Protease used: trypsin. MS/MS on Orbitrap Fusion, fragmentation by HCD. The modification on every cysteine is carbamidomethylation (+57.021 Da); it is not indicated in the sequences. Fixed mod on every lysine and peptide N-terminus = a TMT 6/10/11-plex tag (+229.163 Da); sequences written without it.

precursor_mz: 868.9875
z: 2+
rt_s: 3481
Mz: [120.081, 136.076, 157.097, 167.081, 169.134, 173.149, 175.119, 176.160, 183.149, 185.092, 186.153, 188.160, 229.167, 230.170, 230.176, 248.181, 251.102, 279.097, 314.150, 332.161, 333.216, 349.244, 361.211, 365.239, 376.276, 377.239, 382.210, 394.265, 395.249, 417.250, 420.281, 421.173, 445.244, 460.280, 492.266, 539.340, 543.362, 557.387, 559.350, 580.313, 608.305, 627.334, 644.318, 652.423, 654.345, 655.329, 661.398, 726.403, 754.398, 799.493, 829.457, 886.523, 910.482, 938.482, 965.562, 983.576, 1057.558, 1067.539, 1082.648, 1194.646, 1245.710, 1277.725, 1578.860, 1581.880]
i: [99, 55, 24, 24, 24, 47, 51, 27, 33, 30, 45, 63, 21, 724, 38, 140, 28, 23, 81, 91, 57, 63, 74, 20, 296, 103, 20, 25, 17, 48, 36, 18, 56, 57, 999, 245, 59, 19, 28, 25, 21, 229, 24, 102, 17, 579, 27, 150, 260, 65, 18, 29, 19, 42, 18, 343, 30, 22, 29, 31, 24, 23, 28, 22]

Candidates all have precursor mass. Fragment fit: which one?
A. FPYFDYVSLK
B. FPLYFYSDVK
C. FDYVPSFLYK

FDYVPSFLYK, listed as C.

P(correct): 99%
Interpreted peaks: [(120.081, "imm. F"), (136.076, "imm. Y"), (157.097, "int. PS-CO"), (167.081, "int. PS-H2O"), (185.092, "int. PS"), (230.170, "whole tag"), (251.102, "int. DY-CO"), (279.097, "int. DY"), (314.150, "int. PSF-H2O"), (332.161, "int. PSF"), (349.244, "a1"), (376.276, "y1"), (377.239, "b1"), (445.244, "int. PSFL"), (492.266, "b2"), (539.340, "y2"), (608.305, "int. PSFLY"), (627.334, "a3"), (652.423, "y3"), (655.329, "b3"), (726.403, "a4"), (754.398, "b4"), (799.493, "y4"), (886.523, "y5"), (910.482, "a6"), (938.482, "b6"), (965.562, "y6-H2O"), (983.576, "y6"), (1067.539, "b7-H2O"), (1082.648, "y7"), (1245.710, "y8")]